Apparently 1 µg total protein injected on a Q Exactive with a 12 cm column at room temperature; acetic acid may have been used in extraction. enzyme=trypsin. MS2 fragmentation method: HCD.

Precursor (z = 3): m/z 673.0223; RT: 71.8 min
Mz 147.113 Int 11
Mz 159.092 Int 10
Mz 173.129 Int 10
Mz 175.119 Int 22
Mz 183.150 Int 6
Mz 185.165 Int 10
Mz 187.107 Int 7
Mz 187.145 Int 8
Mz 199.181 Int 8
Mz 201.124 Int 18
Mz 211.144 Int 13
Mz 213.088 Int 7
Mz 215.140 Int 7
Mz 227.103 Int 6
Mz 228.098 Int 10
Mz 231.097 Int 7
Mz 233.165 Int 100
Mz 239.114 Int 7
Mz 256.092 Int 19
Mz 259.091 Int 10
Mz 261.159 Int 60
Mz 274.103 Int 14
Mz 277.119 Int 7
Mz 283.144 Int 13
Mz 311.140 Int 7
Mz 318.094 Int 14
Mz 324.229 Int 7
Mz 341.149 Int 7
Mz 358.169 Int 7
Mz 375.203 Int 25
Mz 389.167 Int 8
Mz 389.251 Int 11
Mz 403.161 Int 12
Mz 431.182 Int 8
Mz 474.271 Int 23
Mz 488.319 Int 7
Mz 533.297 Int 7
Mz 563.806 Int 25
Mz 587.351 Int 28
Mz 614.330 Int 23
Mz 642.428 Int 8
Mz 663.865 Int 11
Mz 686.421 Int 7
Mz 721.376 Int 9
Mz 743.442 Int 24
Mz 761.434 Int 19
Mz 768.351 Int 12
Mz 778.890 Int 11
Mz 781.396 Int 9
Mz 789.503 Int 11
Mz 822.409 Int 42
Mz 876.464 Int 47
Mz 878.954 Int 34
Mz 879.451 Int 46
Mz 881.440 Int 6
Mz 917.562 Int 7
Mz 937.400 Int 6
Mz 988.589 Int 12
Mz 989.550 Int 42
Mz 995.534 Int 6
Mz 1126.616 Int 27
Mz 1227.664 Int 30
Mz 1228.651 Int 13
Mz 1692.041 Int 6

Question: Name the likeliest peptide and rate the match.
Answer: FLISDDVTHIDC[Carbamidomethyl]LVLTR
Probability: 0.99

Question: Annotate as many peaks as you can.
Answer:
internal-IS-CO	173.129
y1	175.119
internal-LT-CO	187.145
internal-IS	201.124
internal-LT	215.140
a2	233.165
internal-TH	239.114
b2	261.159
internal-SDD	318.094
y3	389.251
y4	488.319
y9++	563.806
y10++	614.330
y11++	663.865
y12++	721.376
y6	761.434
y13++	778.890
y14++	822.409
y7	876.464
y15++	878.954
y15++ M+1	879.451
y8	989.550
y9	1126.616
y10	1227.664
Probable second peptide in the scan: DGTFIYFEDNAGVIVNNK/3 at m/z 672.66, with y1 147.113, b3 274.103, y4 474.271, y5 587.351, y6 686.421, y7 743.442